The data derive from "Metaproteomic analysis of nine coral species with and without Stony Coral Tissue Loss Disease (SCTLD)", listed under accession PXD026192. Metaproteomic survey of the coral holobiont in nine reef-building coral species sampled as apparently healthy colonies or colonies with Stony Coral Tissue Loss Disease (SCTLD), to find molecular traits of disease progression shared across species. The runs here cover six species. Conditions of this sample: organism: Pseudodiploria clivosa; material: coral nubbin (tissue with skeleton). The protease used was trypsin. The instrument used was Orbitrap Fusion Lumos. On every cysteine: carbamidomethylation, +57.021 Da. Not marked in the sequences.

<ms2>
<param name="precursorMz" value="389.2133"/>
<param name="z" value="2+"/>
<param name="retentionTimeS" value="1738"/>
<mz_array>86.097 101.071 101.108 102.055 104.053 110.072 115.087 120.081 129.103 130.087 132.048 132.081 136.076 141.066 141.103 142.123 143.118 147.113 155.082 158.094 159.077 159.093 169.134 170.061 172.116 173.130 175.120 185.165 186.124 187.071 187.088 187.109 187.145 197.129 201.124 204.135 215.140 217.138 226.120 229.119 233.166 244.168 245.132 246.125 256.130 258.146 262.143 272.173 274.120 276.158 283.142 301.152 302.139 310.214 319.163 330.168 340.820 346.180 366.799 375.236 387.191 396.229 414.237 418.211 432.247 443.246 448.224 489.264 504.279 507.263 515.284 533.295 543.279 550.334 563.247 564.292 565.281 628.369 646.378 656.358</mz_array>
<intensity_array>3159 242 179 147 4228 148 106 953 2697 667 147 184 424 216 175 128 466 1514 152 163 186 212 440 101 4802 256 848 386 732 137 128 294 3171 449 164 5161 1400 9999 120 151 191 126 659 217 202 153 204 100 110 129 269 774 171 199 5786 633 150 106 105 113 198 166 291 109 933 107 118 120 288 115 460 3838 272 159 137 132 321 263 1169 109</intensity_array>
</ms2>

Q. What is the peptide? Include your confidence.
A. MITIDGK
Probability: 0.98
Next best: -

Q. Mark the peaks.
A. 217.138 (a2) | 319.163 (y3) | 204.135 (y2) | 104.053 (immonium M) | 533.295 (y5) | 187.145 (int. IT-CO) | 86.097 (immonium L/I) | 129.103 (y1-H2O) | 147.113 (y1) | 215.140 (int. IT) | 646.378 (y6) | 432.247 (y4) | 301.152 (y3-H2O) | 186.124 (y2-H2O) | 130.087 (y1-NH3) | 245.132 (b2) | 330.168 (int. TID) | 515.284 (y5-H2O) | 197.129 (int. IT-H2O) | 187.109 (y2-NH3) | 414.237 (y4-H2O) | 628.369 (y6-H2O) | 387.191 (int. TIDG) | 101.108 (immonium K) | 302.139 (y3-NH3) | 201.124 (int. ID-CO) | 258.146 (y5-H2O 2+) | 229.119 (int. ID) | 346.180 (b3)

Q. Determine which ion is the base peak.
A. m/z: 217.138 | Ion: a2 | Description: the first 2 residues (MI), charge 1+, minus CO

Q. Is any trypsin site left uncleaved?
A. None were missed.